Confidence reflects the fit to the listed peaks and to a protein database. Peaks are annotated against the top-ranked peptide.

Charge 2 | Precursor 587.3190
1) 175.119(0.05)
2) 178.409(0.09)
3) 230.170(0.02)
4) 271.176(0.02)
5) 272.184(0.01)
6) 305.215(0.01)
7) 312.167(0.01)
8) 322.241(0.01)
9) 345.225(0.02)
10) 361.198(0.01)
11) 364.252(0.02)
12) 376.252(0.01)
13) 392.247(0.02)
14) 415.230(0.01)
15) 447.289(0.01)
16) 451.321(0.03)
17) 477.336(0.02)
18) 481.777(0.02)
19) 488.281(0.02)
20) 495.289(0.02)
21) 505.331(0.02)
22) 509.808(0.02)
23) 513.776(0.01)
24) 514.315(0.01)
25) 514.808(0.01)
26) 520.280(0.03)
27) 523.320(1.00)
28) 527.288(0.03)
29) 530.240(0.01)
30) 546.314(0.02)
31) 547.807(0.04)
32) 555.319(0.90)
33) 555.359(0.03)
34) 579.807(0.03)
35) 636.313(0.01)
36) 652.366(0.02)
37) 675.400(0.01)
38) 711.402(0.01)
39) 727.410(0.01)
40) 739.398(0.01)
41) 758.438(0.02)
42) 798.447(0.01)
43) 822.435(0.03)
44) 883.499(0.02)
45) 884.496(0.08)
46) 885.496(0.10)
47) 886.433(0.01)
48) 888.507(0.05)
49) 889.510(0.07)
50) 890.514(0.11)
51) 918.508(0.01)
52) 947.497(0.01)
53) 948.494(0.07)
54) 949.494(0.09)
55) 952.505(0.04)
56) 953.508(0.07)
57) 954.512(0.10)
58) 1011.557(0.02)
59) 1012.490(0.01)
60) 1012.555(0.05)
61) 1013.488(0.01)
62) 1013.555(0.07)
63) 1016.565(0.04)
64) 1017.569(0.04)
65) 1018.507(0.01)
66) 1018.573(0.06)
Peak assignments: y1 = 175.119 | b1 = 392.247 | b2 = 505.331 | b3 = 652.366 | b4 = 739.398 | b5 = 886.433 | y2-17 = 271.176 | b4-64 = 675.400 | b5-64 = 822.435 | a1 = 364.252 | a2 = 477.336 | a4 = 711.402 | prec-64(2+) = 555.319 | whole tag = 305.215
Putative peptide: [TMTpro]-SLM[Oxidation]SM[Oxidation]IR (prob. 0.90)
Chemical formula: C42[13C]7H89N11[15N]2O15S2 | Backbone bonds with an ion: 6 of 6 | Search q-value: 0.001 | Taxon: Homo sapiens | Neutral mass: 1172.623 Da

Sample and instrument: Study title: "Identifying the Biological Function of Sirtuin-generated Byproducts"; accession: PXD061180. Taxon: Homo sapiens. Recorded for this sample: strain: HCT116; material: cell lysate; extract: soluble fraction after 48-58 °C heat gradient; multiplexed treatments: water control, O-acetyl-ADP-ribose, ADP-ribose, nicotinamide, NAD, AMP (1 mM each). enzyme=trypsin. Instrument: Orbitrap Fusion Lumos (fragmentation by HCD).